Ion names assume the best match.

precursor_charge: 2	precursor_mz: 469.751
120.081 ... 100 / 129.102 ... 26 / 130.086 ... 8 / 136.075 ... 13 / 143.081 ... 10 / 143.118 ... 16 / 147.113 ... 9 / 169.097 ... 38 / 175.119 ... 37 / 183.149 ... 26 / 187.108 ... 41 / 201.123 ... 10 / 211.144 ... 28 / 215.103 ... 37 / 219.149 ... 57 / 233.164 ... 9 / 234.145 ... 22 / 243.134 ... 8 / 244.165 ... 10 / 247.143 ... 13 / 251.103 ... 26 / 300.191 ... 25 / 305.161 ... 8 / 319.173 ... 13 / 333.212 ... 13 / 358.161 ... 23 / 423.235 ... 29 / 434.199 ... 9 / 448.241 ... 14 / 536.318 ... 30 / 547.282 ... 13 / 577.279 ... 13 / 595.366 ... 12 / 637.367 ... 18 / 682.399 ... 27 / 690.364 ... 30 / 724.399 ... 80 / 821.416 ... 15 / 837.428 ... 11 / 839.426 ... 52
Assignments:
175.119: y1 +R
423.235: y3 +TF
536.318: y4 +L
637.367: y5 +T
724.399: y6 +S
839.426: y7 +D
215.103: b2 +VD
305.161: y2-NH3
821.416: y7-H2O
187.108: a2
120.081: immonium F
Candidate peptides:
1. VDSTLTFR [near certain]
Mods: none; Calculated mass: 937.4869 Da; Bonds covered: 6 of 7; Peptide ends: one end was not made by the enzyme

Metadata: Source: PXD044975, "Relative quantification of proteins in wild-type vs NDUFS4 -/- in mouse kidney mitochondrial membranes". In terms of species, the sample is from Mus musculus. Conditions of this sample: material: kidney mitochondrial membranes; genotype: Ndufs4 knockout (-/-); health: Leigh syndrome model; time: age 4-5 weeks. Digested with trypsin. Precursors were fragmented using HCD; instrument: Q Exactive HF.